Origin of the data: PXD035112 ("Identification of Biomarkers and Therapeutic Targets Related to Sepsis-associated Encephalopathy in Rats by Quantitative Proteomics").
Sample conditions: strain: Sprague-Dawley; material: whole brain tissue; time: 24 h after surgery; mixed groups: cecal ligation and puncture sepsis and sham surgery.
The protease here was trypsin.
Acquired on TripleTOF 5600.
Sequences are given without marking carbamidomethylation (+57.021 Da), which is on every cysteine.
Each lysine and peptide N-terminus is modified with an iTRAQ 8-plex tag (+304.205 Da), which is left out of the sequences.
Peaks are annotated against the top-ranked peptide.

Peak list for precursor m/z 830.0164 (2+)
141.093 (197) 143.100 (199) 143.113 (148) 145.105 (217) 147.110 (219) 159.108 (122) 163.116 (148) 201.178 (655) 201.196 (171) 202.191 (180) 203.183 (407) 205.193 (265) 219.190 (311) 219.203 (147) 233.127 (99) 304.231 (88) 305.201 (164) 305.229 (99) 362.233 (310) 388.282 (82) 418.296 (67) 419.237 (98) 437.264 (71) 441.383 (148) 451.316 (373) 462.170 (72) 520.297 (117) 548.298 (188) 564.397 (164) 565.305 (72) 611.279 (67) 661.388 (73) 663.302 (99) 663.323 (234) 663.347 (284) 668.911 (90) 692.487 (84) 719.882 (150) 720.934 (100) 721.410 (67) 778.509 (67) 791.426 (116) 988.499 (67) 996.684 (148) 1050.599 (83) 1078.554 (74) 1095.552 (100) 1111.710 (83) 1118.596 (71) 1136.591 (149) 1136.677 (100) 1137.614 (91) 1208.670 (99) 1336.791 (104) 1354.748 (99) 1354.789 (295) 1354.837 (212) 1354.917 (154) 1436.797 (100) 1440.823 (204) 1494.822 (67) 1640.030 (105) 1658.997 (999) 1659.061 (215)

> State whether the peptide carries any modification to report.
Modifications to report: none.

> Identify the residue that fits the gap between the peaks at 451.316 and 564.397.
A gap of 113.081 fits leucine or isoleucine (L/I), residue mass 113.084.

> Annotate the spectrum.
451.32 y1 +K, 564.40 y2 +L, 996.68 y3 +K, 1111.71 y4 +D, 362.23 b1 +G, 548.30 b3 +GE, 663.32 b4 +D, 520.30 a3

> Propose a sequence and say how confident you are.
{"GGEDKLK": 0.98}

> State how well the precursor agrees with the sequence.
m/z calculated: 830.0138. Resulting error: +3.1 ppm.